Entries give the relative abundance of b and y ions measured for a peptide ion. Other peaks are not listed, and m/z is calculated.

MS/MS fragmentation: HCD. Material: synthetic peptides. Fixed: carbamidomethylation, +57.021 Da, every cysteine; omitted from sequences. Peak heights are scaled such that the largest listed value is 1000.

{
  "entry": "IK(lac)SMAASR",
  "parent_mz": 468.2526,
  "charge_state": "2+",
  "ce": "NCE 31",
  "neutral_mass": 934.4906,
  "msms": [[175.119, 111, "y(1)"], [262.151, 30, "y(2)"], [314.207, 184, "b(2)"], [333.188, 31, "y(3)"], [381.197, 1, "b(7)^2"], [401.239, 55, "b(3)"], [404.225, 75, "y(4)"], [411.711, 120, "y(7)^2"], [532.280, 5, "b(4)"], [535.266, 109, "y(5)"], [603.317, 5, "b(5)"], [622.298, 1000, "y(6)"], [822.414, 248, "y(7)"]]
}

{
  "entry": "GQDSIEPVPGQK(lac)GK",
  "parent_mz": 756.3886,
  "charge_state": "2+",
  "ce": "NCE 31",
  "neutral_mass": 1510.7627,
  "msms": [[147.113, 88, "y(1)"], [186.087, 146, "b(2)"], [204.134, 29, "y(2)"], [301.114, 139, "b(3)"], [388.146, 96, "b(4)"], [393.229, 36, "y(7)^2"], [404.250, 77, "y(3)"], [501.230, 10, "b(5)"], [506.277, 29, "y(9)^2"], [532.309, 24, "y(4)"], [589.330, 44, "y(5)"], [630.273, 28, "b(6)"], [683.336, 4, "b(13)^2"], [686.383, 1000, "y(6)"], [727.326, 8, "b(7)"], [785.452, 38, "y(7)"], [826.394, 28, "b(8)"], [882.504, 403, "y(8)"], [1011.547, 110, "y(9)"]]
}

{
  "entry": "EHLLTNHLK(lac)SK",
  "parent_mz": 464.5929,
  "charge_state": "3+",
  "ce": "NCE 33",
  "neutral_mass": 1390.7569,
  "msms": [[147.113, 193, "y(1)"], [234.145, 429, "y(2)"], [267.109, 759, "b(2)"], [342.706, 270, "y(5)^2"], [380.193, 388, "b(3)"], [399.727, 153, "y(6)^2"], [434.261, 1000, "y(3)"], [450.251, 267, "y(7)^2"], [493.277, 45, "b(4)"], [506.793, 504, "y(8)^2"], [547.345, 696, "y(4)"], [563.335, 224, "y(9)^2"], [594.325, 57, "b(5)"], [684.404, 237, "y(5)"], [708.367, 93, "b(6)"], [798.447, 173, "y(6)"], [899.495, 353, "y(7)"], [1012.579, 31, "y(8)"]]
}

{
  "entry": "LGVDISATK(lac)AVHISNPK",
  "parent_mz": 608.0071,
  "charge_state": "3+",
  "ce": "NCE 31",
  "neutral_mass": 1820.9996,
  "msms": [[147.113, 83, "y(1)"], [171.113, 96, "b(2)"], [244.166, 133, "y(2)"], [270.181, 38, "b(3)"], [348.195, 8, "y(6)^2"], [358.208, 20, "y(3)"], [385.208, 67, "b(4)"], [445.241, 57, "y(4)"], [479.266, 3, "b(9)^2"], [533.306, 39, "y(9)^2"], [558.325, 38, "y(5)"], [564.319, 1000, "b(11)^2"], [583.830, 95, "y(10)^2"], [585.324, 2, "b(6)"], [619.349, 51, "y(11)^2"], [662.865, 196, "y(12)^2"], [695.383, 63, "y(6)"], [719.407, 35, "y(13)^2"], [776.920, 50, "y(14)^2"], [794.452, 49, "y(7)"], [826.454, 6, "y(15)^2"], [854.965, 14, "y(16)^2"], [865.489, 84, "y(8)"], [1065.605, 32, "y(9)"], [1166.653, 32, "y(10)"], [1237.690, 19, "y(11)"], [1324.722, 57, "y(12)"]]
}

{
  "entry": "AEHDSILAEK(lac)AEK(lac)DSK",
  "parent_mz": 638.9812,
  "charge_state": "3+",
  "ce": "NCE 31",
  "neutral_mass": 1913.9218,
  "msms": [[147.113, 1000, "y(1)"], [201.087, 16, "b(2)"], [234.145, 98, "y(2)"], [275.148, 8, "y(4)^2"], [349.172, 60, "y(3)"], [375.187, 14, "y(6)^2"], [453.173, 14, "b(4)"], [540.205, 46, "b(5)"], [549.288, 87, "y(4)"], [575.285, 7, "y(9)^2"], [653.289, 109, "b(6)"], [678.330, 69, "y(5)"], [749.368, 278, "y(6)"], [766.373, 93, "b(7)"], [837.410, 159, "b(8)"], [966.453, 47, "b(9)"], [1078.526, 27, "y(8)"], [1149.563, 81, "y(9)"], [1262.647, 8, "y(10)"]]
}